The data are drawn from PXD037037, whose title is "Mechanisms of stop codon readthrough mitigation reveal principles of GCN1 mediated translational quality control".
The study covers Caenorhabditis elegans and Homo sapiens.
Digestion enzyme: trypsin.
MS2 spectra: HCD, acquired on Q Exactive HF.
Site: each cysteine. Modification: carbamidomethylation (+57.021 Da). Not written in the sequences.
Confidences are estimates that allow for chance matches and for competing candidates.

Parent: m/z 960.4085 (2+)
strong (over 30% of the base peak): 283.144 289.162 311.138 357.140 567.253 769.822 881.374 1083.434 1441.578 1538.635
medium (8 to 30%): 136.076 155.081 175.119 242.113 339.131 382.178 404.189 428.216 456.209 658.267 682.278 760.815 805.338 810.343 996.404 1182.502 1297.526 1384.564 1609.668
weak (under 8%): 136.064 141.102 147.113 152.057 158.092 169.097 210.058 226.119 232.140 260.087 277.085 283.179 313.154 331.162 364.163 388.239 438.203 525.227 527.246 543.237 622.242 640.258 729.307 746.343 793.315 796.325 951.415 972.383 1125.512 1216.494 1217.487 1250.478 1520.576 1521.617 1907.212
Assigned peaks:
y1 +R 175.12
y2 +G 232.14
y3 +G 289.16
y4 +D 404.19
y5 +Y 567.25
y6 +D 682.28
y7 +Q 810.34
y8 +A 881.37
y9 +D 996.40
y10 +S 1083.43
y11 +V 1182.50
y12 +D 1297.53
y13 +S 1384.56
y14 +G 1441.58
y15 +P 1538.64
y15++ 769.82
y16 +A 1609.67
y16++ 805.34
b2 +YF 311.14
b3 +A 382.18
y1-NH3 158.09
y7-NH3 793.32
y12-H2O++ 640.26
y15-NH3 1521.62
y15-H2O++ 760.82
y16-H2O++ 796.33
b3-H2O 364.16
a2 283.14
int AP-CO 141.10
int PG 155.08
int AP 169.10
int APG 226.12
int PGS 242.11
int GSD 260.09
int PGSD 357.14
int PGSDV 456.21
int PGSDVS 543.24
Imm-Y 136.08
Peptide: YFAPGSDVSDAQDYDGGR (0.99)
Modified residues: none
Chemical formula: C82H114N22O32
Calculated monoisotopic mass: 1918.7969 Da
Source protein: Protein disulfide-isomerase A6 homolog (pdi-6, Q11067)
Protein positions: 242-259